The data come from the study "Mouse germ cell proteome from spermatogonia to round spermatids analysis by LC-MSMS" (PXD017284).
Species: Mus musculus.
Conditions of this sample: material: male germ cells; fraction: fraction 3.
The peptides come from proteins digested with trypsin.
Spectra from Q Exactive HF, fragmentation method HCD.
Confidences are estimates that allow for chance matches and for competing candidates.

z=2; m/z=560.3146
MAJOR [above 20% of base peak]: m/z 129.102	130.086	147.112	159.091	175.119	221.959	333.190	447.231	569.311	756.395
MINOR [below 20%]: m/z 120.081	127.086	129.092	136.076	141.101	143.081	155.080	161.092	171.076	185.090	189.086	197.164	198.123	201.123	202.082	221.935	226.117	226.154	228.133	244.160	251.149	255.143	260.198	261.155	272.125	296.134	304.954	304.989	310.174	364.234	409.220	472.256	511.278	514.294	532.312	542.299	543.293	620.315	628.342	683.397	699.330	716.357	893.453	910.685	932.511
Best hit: LLHQNPLER
Assignment confidence: near certain, 99%
Precursor error: -4.5 ppm; Share of listed intensity explained: 21%; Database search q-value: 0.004; Protein: Microtubule-associated serine/threonine-protein kinase 2 (Mast2, Q60592); Location: 703-711; Residues the ladder does not order: P6-E8
Fragment matches: 175.119: y1, 364.234: b3, 447.231: y7^2, 514.294: y4, 628.342: y5, 756.395: y6, 893.453: y7